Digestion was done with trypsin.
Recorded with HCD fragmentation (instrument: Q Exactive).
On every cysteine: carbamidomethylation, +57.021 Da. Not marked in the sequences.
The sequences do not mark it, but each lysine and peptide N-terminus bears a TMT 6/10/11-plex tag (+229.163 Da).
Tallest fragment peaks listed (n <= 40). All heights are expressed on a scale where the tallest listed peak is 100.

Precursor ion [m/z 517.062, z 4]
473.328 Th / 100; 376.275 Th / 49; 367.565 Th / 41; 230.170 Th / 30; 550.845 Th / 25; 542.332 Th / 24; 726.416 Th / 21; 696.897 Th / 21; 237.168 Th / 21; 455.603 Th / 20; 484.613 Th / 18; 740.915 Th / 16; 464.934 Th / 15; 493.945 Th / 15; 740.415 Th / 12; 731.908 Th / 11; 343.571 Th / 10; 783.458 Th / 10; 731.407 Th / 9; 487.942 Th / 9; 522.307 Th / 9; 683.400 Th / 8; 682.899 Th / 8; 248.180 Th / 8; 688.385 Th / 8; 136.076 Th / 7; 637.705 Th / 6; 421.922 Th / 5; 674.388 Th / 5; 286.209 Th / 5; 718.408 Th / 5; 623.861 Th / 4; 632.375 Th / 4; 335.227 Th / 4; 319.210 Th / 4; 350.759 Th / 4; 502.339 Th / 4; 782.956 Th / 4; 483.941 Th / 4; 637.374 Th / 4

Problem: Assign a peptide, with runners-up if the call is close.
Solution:
1) IKREDYESLPK (99%)

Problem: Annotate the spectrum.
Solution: {"473.328": "y2", "376.275": "y1", "367.565": "b5+++", "230.170": "whole tag", "550.845": "b5++", "542.332": "b5-NH3++", "696.897": "b7++", "237.168": "y2++", "740.915": "b8++ M+1", "464.934": "b7+++", "493.945": "b8+++", "740.415": "b8++", "731.908": "b8-H2O++ M+1", "731.407": "b8-H2O++", "688.385": "b7-NH3++", "136.076": "immonium Y", "421.922": "b6+++", "286.209": "b3+++", "623.861": "b6-NH3++", "632.375": "b6++", "350.759": "b2++"}

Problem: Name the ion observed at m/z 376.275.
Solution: The ion y1 accounts for m/z 376.275: the last residue (K), charge 1+.

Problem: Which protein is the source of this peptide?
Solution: Deoxynucleoside triphosphate triphosphohydrolase SAMHD1 (SAMHD1, Q9Y3Z3), residues 468 to 478.

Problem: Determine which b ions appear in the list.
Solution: b2, b3, b5, b6, b7 and b8.